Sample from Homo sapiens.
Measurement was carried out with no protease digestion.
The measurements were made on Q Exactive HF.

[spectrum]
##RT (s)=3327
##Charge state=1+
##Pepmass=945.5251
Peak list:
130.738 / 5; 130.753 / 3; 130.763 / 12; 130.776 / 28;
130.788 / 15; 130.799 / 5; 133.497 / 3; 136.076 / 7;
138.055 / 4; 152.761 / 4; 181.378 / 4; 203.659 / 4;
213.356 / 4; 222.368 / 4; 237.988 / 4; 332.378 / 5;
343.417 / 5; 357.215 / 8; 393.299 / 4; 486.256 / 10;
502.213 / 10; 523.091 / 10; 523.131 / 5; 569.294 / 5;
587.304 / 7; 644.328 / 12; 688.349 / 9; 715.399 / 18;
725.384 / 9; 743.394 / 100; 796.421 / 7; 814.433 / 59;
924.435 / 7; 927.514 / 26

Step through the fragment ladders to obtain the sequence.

Precursor at m/z 945.5251 and 1+, hence neutral mass 944.518 Da.

b series, read from the N-terminus, starting from a proton (1.007):
b(n) 357.215: +356.208 = a gap of unknown composition
b(n) 486.256: +129.041 = E
b(n) 587.304: +101.048 = T
b(n) 644.328: +57.024 = G
b(n) 743.394: +99.066 = V
b(n) 814.433: +71.039 = A
Interval from the last b ion to the full peptide (MH+ less H2O): 113.08 = L/I

Combined: [gap 356.208]ETGVAL. These steps give only the mass of each gap. I and L are not distinguished.

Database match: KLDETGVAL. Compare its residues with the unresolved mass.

Gap 356.208 -> KLD (356.206)
Its calculated mass is 944.518 Da, and the precursor gives 944.518.

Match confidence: 0.99
Matched peaks: 357.215 b3; 486.256 b4; 587.304 b5; 644.328 b6; 743.394 b7; 814.433 b8; 569.294 b5-H2O; 725.384 b7-H2O; 796.421 b8-H2O; 715.399 a7; 927.514 precursor-H2O